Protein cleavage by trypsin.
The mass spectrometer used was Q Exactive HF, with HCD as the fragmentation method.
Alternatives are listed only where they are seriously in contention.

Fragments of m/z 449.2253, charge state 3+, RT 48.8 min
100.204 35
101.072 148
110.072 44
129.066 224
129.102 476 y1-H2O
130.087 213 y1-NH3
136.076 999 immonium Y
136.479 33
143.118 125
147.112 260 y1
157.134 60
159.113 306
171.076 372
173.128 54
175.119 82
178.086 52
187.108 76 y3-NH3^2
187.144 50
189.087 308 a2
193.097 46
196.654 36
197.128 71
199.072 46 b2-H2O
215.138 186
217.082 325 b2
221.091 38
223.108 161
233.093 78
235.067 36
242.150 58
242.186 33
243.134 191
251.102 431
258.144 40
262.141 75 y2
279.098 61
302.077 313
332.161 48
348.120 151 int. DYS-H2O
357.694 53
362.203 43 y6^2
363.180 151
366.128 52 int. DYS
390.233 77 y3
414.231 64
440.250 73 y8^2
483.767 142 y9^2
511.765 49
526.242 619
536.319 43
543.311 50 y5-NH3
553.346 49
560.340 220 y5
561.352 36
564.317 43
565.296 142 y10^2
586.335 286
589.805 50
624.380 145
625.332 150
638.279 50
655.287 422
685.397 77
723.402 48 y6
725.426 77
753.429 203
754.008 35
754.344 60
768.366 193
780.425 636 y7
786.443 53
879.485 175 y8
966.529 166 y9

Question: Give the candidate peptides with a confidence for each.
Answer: TDYSVGYGLKDK
Confidence: high
Looks chimeric with: GALEYGMR [z=2] - b2 129.066, y1 175.119, b3 242.150, y3 363.180, y4 526.242, y5 655.287, y6 768.366